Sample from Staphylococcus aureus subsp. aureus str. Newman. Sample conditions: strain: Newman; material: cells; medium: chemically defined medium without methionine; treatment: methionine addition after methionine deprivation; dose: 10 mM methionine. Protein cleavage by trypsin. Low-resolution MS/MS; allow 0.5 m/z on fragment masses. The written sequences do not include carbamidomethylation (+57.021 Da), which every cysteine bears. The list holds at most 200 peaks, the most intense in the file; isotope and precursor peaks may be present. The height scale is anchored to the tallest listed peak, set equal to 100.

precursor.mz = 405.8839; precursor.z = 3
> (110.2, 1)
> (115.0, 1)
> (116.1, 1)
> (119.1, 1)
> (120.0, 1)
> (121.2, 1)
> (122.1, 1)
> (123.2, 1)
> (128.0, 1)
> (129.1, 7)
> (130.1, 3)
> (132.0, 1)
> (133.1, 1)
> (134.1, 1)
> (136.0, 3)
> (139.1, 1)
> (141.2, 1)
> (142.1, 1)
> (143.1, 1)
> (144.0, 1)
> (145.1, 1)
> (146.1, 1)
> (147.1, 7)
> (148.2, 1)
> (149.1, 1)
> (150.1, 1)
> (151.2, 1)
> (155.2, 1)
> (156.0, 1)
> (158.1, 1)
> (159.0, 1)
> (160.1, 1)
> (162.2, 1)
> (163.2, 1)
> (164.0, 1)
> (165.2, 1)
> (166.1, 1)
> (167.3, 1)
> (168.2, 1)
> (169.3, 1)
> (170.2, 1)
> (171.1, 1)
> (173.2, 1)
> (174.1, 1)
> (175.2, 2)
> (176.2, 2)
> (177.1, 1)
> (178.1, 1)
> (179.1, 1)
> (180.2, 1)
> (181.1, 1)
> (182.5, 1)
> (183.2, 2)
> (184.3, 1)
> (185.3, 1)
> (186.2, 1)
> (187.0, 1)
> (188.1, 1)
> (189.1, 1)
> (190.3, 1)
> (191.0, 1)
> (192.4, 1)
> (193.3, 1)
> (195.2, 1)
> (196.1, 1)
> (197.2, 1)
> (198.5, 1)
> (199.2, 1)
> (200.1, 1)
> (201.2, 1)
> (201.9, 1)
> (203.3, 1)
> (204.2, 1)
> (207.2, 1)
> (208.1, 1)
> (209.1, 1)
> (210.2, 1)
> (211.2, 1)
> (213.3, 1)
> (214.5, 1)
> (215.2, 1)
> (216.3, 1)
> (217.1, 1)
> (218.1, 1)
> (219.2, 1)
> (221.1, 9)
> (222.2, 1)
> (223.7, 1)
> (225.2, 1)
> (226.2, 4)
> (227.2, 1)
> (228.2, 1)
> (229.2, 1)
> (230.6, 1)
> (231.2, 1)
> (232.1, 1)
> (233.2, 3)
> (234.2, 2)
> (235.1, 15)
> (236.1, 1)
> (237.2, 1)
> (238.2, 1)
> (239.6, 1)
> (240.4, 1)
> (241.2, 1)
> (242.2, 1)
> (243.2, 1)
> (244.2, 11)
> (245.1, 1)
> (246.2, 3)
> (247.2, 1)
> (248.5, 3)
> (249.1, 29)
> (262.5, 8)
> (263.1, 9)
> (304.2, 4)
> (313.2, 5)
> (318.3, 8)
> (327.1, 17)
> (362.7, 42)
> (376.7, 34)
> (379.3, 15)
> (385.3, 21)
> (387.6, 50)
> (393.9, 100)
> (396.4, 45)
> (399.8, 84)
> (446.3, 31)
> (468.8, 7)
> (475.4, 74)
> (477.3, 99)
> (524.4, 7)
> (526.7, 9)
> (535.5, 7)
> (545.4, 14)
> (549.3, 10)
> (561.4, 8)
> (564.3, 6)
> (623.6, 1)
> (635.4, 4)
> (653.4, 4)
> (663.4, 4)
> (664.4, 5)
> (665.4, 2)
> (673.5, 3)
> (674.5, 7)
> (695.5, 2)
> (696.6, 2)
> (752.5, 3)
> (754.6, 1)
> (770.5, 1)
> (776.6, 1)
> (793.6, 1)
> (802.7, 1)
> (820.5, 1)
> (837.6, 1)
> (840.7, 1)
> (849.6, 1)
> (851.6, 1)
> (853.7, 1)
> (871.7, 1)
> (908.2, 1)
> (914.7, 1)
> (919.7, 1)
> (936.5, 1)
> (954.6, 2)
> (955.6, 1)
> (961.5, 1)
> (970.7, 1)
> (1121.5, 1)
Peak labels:
precursor-H2O+++: 399.8
y8++: 475.4
b6-H2O++: 376.7
y4: 446.3
b2-H2O: 249.1
b5-H2O++ or y3-H2O: 327.1
y5: 545.4
y2: 244.2
b9-H2O++ or b9-NH3++: 526.7
y1-H2O: 129.1
y6: 674.5
b4-H2O: 524.4
y1: 147.1
y2-H2O: 226.2
b5-H2O: 653.4
b6-H2O: 752.5
Candidate: EHFKEVTTPK, probability 0.99
Modified residues: none
Chemical formula: C55H86N14O17
Calculated mass: 1214.6295 Da
Matched intensity: 38%
Bonds covered: 6 of 9
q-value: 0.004
Source protein: Aminotransferase, class V (NWMN_1616, A0A0H3K8Z8)
Protein's organism: Staphylococcus aureus
Measured neutral mass: 1214.630 Da
Stretches of unproven order: E1-H2, F3-K4